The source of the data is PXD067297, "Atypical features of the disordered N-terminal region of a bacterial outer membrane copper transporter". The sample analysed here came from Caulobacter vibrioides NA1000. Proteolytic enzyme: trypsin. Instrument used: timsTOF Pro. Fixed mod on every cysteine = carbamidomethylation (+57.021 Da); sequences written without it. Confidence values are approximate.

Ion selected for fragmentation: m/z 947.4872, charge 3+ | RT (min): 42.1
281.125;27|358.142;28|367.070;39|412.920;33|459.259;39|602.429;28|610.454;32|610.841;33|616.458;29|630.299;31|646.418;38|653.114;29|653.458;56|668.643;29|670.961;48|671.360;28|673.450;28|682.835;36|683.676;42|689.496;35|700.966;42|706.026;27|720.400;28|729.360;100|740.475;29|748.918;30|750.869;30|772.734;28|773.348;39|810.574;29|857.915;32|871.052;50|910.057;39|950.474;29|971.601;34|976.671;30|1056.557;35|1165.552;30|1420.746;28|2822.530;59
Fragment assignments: {"630.30": "b6", "729.36": "b7", "857.92": "y17^2+", "950.47": "y19^2+", "1056.56": "y21^2+"}
Sequence: IACDGLVIVGQSSVDQAPVTGESVPVDK (prob. 0.60); or anything else (prob. 0.40)
Observed mass: 2839.440 Da